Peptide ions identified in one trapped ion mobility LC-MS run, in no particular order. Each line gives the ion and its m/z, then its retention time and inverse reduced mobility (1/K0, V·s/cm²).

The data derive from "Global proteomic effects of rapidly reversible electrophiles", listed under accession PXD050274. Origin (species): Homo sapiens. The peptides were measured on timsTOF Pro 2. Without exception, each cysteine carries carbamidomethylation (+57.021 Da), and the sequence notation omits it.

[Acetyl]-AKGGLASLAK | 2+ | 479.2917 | 37.5 min | 0.790
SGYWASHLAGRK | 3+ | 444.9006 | 20.7 min | 0.727
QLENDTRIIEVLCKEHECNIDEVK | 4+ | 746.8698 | 32.5 min | 0.940
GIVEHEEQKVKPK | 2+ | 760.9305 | 15.8 min | 1.029
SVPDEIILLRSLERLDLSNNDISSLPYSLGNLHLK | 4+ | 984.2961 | 50.5 min | 1.154
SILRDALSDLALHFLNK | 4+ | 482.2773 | 49.1 min | 0.752
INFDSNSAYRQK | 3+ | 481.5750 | 21.2 min | 0.768
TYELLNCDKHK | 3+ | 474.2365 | 20.2 min | 0.737
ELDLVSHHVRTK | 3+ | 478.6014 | 19.2 min | 0.764
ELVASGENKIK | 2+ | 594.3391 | 18.2 min | 0.959
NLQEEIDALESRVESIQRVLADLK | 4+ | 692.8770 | 56.3 min | 0.931
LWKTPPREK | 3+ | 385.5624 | 16.5 min | 0.714
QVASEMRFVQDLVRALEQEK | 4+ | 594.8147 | 49.2 min | 0.859
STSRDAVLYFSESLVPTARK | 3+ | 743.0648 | 36.3 min | 0.993
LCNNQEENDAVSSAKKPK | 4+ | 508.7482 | 15.5 min | 0.794
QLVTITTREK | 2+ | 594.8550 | 21.2 min | 0.939
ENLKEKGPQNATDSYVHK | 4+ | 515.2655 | 16.8 min | 0.807
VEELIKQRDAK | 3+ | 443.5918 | 16.3 min | 0.750
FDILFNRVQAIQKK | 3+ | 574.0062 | 32.4 min | 0.856
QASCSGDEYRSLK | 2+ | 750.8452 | 17.1 min | 1.021
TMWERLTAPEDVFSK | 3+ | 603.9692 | 37.4 min | 0.804
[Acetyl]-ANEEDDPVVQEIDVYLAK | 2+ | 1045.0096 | 50.4 min | 1.201
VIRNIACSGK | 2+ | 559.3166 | 16.1 min | 0.909
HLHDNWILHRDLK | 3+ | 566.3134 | 22.8 min | 0.852
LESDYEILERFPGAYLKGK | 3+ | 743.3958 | 38.2 min | 0.916
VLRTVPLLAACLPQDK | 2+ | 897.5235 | 35.7 min | 1.128
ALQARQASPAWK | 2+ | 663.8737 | 20.1 min | 0.968
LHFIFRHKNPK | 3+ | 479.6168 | 17.3 min | 0.813
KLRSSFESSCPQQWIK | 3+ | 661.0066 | 27.0 min | 0.846
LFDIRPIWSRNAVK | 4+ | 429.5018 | 35.3 min | 0.742
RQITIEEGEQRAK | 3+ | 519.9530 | 16.7 min | 0.846
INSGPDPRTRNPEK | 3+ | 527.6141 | 14.1 min | 0.750
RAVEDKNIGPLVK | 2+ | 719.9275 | 20.3 min | 1.008
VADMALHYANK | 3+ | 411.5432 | 22.6 min | 0.766
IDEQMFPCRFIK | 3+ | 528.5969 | 34.0 min | 0.762
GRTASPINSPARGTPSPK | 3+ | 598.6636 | 16.5 min | 0.888
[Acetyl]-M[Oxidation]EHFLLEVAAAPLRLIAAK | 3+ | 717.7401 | 53.0 min | 0.971
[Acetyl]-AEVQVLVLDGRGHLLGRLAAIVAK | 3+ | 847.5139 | 47.4 min | 1.090
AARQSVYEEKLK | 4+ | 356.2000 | 16.6 min | 0.705
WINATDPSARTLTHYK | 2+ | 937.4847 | 26.0 min | 1.146